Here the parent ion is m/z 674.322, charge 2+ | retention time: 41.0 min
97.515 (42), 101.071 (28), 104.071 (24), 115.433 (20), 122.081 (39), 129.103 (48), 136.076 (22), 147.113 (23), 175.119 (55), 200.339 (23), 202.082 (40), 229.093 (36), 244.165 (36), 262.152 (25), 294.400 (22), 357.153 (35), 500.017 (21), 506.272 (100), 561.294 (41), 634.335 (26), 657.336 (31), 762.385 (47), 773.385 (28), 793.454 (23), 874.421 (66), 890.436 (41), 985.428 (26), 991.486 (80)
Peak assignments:
175.119 y1 +R
262.152 y2 +S
506.272 y4 +PF
634.335 y5 +Q
762.385 y6 +Q
890.436 y7 +Q
991.486 y8 +T
229.093 b2 +NN
357.153 b3 +Q
101.071 immonium Q
Sequence: NNQTQQQPFSR
Confidence: confident, 99%
Close rivals: none found
Calculated mass: 1346.6327 Da
Intensity explained: 45%
Bonds covered: 8 of 10
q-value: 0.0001
Order not fixed by the main ion series: P8-F9

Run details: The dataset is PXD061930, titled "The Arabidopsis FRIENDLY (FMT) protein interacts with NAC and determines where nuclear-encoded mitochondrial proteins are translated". This one is from Arabidopsis thaliana. Conditions of this sample: material: seedlings; time: 8 days growth, 6 h biotin labelling; medium: liquid medium; extract: streptavidin-purified biotinylated proteins, on-bead trypsin digest. The digestion used trypsin. Acquisition was done on Q Exactive Plus.